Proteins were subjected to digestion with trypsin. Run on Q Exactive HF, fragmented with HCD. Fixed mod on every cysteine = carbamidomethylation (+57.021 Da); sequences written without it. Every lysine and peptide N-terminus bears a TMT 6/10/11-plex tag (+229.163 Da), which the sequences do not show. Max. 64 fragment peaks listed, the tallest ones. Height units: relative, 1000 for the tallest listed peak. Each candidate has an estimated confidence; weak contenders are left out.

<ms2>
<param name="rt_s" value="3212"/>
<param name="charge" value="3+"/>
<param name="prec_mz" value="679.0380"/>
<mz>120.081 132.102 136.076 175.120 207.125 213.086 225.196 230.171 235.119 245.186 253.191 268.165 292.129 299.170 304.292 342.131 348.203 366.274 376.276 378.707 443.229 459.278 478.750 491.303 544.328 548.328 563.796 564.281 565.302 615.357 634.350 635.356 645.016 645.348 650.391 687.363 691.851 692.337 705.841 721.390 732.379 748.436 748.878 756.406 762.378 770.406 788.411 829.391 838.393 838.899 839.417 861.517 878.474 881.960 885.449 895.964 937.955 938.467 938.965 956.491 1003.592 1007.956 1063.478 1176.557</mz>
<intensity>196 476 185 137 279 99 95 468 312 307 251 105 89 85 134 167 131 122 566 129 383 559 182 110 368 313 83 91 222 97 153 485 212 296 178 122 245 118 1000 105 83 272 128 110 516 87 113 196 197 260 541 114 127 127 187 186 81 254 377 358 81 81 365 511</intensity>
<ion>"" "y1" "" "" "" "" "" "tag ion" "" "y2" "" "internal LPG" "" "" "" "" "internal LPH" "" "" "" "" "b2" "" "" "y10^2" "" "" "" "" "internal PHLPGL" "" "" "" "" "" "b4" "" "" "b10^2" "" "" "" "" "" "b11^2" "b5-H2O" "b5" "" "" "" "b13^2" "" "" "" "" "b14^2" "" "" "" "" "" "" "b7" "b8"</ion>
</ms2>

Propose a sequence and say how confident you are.
TQPMTCDLPHLPGLLL (near certain)

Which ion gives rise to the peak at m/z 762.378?
The peak at m/z 762.378 is the ion b11^2, which here means the first 11 residues (TQPMTCDLPHL), charge 2+.

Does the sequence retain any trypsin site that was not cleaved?
No.